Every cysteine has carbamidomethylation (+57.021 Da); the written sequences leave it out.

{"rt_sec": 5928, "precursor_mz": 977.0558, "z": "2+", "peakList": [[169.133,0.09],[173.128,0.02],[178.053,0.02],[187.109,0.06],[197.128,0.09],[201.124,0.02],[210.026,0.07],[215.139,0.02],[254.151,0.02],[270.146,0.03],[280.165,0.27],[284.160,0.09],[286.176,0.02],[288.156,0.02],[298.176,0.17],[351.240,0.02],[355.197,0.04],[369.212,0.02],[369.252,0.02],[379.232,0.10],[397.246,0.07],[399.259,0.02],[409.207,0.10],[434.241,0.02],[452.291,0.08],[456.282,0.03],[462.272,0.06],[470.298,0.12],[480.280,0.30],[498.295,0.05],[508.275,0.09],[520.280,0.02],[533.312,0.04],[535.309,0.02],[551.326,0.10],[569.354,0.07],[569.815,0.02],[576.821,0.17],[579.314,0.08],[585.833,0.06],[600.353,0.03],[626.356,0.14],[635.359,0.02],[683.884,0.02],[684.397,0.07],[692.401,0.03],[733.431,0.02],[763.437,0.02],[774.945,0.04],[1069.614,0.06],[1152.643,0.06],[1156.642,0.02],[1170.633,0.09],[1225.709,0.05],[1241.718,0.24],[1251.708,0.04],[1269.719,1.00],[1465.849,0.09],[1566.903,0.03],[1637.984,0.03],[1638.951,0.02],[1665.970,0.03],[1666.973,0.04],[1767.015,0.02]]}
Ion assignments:
y2+ +AP	187.109
y3+ +T	288.156
y7+	684.397
b2+ +IT	215.139
b6+	600.353
b11+	1069.614
b11++	535.309
b12+ +T	1170.633
b12++	585.833
b13+ +V	1269.719
b13++	635.359
b14++ +P	683.884
b15+ +V	1465.849
b15++	733.431
b16+ +T	1566.903
b17+ +V	1665.970
b18+ +T	1767.015
y3-H2O+	270.146
y4-H2O+	369.212
b2-H2O+	197.128
b3-H2O+	284.160
b4-H2O+	355.197
b12-H2O+	1152.643
b12-H2O++	576.821
b13-H2O+	1251.708
b13-H2O++	626.356
b16-H2O++	774.945
int(VT-CO)	173.128
int(VT)	201.124
int(VSV)	286.176
int(TVP)	298.176
int(VTVP)	397.246
int(PVTVT)	498.295
b17+ isotope	1666.973
Best match: ITSAARPSVSVTVPVTVTAP 0.99
PTMs: none | Formula: C86H149N23O28 | Precursor error: +1.4 ppm | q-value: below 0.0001 | Precursor neutral mass: 1952.097 Da | Residues the ladder does not order: I1-T2, S3-R6, P7-V11, A19-P20

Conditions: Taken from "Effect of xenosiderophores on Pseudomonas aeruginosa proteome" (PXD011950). Biological source: Pseudomonas aeruginosa PAO1. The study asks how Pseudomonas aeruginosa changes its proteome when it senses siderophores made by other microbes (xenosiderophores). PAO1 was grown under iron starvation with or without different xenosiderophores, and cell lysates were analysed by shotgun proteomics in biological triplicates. Cells lysed by sonication; protein precipitated with ammonium acetate in methanol, reduced, alkylated and digested with trypsin; nanoLC-MS/MS on an EASY-nLC 1000 with a Q Exactive Plus, label-free shotgun proteomics. Recorded for this sample: strain: PAO1; material: cell lysate; medium: iron-starvation medium. Digestion was done with trypsin.